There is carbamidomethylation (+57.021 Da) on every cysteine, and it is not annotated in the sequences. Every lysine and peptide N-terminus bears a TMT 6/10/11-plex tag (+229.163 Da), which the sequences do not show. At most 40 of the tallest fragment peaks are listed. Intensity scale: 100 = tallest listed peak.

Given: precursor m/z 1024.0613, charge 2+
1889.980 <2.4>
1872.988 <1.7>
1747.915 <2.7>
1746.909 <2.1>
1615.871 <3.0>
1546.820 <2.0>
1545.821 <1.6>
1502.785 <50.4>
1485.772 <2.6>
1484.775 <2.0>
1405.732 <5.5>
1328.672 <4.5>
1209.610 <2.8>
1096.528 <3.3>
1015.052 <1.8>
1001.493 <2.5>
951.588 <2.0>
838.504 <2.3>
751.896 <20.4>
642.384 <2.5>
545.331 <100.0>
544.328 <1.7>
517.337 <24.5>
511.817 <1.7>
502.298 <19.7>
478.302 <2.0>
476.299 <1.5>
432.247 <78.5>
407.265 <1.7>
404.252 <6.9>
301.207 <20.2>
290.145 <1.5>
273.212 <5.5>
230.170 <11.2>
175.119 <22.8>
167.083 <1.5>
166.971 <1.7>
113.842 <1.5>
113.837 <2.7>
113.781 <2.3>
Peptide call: AMIPPVLASSYADLVDR
Posterior probability: 99%
Mods: only the fixed ones | Formula: C89[13C]4H152N21[15N]O27S | Theoretical neutral mass: 2046.1023 Da | Precursor mass error: +2.8 ppm | Intensity explained: 94% | Bonds covered: 9 of 16 | Protein: HEPN domain-containing protein (DQK91_14955, A0A6P1ZI50) | Organism: Oceanidesulfovibrio marinus | Neutral mass: 2046.108 Da
Ion assignments: b3 (545.33), b2 (432.25), y14 (1502.79), a3 (517.34), y1 (175.12), y14 2+ (751.90), b1 (301.21), y4 (502.30), whole tag (230.17), a2 (404.25), a1 (273.21), y13 (1405.73), y10 (1096.53), y15 (1615.87), y11 (1209.61), y16 isotope (1747.92), y14-H2O isotope (1485.77), b4 (642.38), b6 (838.50), y16 (1746.91), int. PPVLA (478.30), y14-H2O (1484.78), b7 (951.59), b13 isotope (1546.82), prec-H2O 2+ (1015.05), int. IPPV (407.27), b16 (1872.99), b13 (1545.82), y2 (290.15)

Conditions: The sample comes from Oceanidesulfovibrio marinus. Conditions of this sample: run type: fraction series; strain: CS1; material: cells. Digestion: trypsin. The instrument in this experiment was Q Exactive Plus; ions were fragmented by HCD.